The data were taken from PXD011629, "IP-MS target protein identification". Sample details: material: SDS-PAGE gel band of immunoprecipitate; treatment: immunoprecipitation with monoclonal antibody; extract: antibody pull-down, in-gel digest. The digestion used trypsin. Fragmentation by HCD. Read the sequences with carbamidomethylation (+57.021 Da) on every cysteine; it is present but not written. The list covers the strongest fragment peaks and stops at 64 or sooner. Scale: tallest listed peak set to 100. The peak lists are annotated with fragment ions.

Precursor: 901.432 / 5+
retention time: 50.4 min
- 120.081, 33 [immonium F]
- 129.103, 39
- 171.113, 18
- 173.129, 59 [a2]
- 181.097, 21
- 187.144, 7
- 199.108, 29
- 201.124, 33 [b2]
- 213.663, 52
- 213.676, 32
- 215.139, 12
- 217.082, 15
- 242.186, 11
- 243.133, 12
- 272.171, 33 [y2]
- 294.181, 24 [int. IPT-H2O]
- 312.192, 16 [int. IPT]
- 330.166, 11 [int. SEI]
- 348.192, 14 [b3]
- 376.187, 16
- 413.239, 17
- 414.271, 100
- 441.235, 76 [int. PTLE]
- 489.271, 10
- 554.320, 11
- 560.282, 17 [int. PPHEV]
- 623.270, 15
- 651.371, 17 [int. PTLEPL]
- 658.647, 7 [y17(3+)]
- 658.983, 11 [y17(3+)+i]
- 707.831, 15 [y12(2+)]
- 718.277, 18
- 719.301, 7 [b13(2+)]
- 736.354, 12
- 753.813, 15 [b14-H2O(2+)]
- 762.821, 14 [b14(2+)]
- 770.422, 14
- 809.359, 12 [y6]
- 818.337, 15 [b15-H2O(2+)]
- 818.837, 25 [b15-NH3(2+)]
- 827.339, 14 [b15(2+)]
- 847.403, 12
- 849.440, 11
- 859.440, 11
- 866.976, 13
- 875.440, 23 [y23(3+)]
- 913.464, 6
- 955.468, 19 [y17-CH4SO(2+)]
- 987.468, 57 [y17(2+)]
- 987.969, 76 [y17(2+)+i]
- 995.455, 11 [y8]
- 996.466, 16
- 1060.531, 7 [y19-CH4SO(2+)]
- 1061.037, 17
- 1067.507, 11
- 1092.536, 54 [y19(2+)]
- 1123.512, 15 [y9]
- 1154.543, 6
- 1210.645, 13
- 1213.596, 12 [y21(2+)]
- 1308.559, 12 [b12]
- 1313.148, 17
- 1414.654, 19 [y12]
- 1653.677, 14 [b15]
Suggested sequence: SLFGDDEKETGEESEIIPTLEPLPPHEVPGHQSVFM[+15.9949]NEPR 90%
Modified residues: oxidation on M36; Elemental formula: C197H300N50O69S; Monoisotopic mass: 4502.1224 Da; Intensity explained: 57%; Bond coverage: 15 of 39; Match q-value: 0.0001; Taxon: Homo sapiens; Observed mass: 4502.124 Da